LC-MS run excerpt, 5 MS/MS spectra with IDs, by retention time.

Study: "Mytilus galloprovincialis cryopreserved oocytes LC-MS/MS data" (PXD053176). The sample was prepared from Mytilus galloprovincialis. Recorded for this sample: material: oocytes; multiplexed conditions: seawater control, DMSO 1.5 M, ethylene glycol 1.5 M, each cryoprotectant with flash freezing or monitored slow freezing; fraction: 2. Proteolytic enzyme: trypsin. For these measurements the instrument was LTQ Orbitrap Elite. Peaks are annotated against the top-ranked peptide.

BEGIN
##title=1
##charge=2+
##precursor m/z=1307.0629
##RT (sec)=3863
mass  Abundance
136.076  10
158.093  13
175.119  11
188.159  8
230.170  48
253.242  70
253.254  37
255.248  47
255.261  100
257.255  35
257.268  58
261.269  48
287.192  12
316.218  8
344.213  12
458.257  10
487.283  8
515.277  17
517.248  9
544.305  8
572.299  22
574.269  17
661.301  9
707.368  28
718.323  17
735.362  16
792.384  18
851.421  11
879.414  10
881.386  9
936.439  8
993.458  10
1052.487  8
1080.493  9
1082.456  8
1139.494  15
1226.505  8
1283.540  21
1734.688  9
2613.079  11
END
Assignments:
ion	m/z
y1	175.12
y7	517.25
y8	574.27
y9	661.30
y10	718.32
y11	881.39
y14	1082.46
y16	1226.51
y17	1283.54
b1	287.19
b2	344.21
b4	458.26
b5	515.28
b6	572.30
b7	735.36
b8	792.38
b9	879.41
b10	936.44
b11	993.46
b12	1080.49
y1-NH3	158.09
a2	316.22
a5	487.28
a6	544.31
a7	707.37
a9	851.42
imm. Y	136.08
whole tag	230.17
What it could be:
1. [TMT6plex]-GGGGGGYGSGGSSYGSGGGSYGSGGGGGGGR - 99%
Intensity explained: 46%
Bond coverage: 20 of 30
Measured neutral mass: 2612.111 Da

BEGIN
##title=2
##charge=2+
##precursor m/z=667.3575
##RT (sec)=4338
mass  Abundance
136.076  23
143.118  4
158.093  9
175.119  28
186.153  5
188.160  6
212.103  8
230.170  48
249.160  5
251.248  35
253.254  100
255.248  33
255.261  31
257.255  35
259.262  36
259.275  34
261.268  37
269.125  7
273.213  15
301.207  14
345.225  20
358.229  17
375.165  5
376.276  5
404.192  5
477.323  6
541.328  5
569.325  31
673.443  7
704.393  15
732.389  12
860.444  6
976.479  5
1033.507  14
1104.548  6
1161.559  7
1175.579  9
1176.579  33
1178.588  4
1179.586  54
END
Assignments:
ion	m/z
y1	175.12
y3	345.23
y8	976.48
y9	1033.51
b1	301.21
b2	358.23
b4	569.33
b5	732.39
b6	860.44
y1-NH3	158.09
a1	273.21
a4	541.33
a5	704.39
internal GPN	269.13
internal PNY	375.17
imm. Y	136.08
whole tag	230.17
What it could be:
1. [TMT6plex]-AGPNYQEGLR - 99%
Intensity explained: 35%
Bond coverage: 7 of 9
Measured neutral mass: 1332.700 Da

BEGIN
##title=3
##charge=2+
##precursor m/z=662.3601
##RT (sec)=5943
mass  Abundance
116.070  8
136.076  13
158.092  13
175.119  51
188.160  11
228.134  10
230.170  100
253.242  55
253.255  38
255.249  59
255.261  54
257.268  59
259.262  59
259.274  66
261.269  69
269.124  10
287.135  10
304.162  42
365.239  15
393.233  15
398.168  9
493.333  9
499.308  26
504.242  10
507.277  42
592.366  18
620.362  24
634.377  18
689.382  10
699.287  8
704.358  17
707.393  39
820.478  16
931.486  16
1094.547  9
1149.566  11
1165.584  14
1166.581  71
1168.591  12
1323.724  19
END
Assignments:
ion	m/z
y1	175.12
y2	304.16
y4	504.24
y6	704.36
y8	931.49
b1	393.23
b2	507.28
b3	620.36
b4	707.39
b5	820.48
y1-NH3	158.09
y2-NH3	287.14
b4-H2O	689.38
a1	365.24
a3	592.37
imm. Y	136.08
whole tag	230.17
What it could be:
1. [TMT6plex]-YNISLAEER - 99%
Intensity explained: 39%
Bond coverage: 7 of 8
Measured neutral mass: 1322.706 Da

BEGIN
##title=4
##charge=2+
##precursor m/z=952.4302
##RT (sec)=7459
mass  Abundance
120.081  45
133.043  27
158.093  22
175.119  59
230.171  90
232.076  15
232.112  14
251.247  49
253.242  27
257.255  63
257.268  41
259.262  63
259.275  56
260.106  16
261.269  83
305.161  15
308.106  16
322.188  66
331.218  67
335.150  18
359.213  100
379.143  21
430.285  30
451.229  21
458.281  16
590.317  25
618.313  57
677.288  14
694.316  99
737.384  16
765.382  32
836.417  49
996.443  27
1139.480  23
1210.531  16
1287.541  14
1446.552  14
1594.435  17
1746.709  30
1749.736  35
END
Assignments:
ion	m/z
y1	175.12
y2	322.19
y3	451.23
y5	694.32
y9	1139.48
b1	359.21
b2	458.28
b3	618.31
b4	765.38
b5	836.42
b6	996.44
y1-NH3	158.09
y2-NH3	305.16
y5-NH3	677.29
a1	331.22
a2	430.29
a3	590.32
a4	737.38
internal AC[Carbamidomethyl]	232.08
internal VC[Carbamidomethyl]-CO	232.11
internal VC[Carbamidomethyl]	260.11
internal C[Carbamidomethyl]F	308.11
internal C[Carbamidomethyl]FA	379.14
imm. F	120.08
imm. C(cam)	133.04
whole tag	230.17
What it could be:
1. [TMT6plex]-EVC[Carbamidomethyl]FAC[Carbamidomethyl]VDNEEFR - 99%
Intensity explained: 65%
Bond coverage: 10 of 12
Measured neutral mass: 1902.846 Da

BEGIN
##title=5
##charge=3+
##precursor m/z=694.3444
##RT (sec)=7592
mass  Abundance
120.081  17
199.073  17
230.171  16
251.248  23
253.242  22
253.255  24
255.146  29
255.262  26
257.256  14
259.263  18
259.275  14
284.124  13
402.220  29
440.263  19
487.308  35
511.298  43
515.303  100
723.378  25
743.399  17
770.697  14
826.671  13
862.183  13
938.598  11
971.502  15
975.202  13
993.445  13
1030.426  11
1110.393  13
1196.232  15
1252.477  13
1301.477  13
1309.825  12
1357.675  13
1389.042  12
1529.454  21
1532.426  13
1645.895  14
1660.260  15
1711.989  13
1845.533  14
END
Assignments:
ion	m/z
y4	440.26
y5	511.30
y7	723.38
b2	402.22
b3	515.30
b5	743.40
b7	971.50
y2-NH3	255.15
a3	487.31
internal PDA	284.12
whole tag	230.17
What it could be:
1. [TMT6plex]-DGIPMLDTGDNPDAPAPR - 90%
Intensity explained: 43%
Bond coverage: 7 of 17
Measured neutral mass: 2080.011 Da